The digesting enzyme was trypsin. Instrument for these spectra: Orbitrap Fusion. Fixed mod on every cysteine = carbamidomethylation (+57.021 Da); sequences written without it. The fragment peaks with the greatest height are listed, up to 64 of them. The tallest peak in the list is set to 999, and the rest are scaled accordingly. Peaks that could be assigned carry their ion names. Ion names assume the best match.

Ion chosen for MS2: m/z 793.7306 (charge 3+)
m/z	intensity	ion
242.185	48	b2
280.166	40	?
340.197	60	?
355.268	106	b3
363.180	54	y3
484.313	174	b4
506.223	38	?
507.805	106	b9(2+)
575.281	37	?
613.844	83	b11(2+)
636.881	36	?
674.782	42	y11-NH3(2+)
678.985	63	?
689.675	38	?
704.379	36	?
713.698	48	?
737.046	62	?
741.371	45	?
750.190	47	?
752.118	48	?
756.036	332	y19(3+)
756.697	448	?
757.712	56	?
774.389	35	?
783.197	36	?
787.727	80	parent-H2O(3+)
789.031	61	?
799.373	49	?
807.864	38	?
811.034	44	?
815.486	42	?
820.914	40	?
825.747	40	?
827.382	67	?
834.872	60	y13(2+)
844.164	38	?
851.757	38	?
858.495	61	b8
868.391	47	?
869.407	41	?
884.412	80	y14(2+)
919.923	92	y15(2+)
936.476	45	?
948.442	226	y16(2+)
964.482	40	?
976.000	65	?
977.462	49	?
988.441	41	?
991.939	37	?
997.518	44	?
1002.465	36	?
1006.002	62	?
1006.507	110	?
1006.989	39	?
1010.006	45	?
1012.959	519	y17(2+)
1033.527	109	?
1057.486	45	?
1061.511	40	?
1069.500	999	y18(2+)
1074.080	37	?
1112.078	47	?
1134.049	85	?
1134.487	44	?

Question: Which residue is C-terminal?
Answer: R = arginine.

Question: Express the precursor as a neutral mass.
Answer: 2378.170 Da, obtained as 3 × (m/z − 1.00728).

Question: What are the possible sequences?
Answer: IKIEGAVFRPDYYSFTEGMR
Est. probability: 0.99
Could also be: -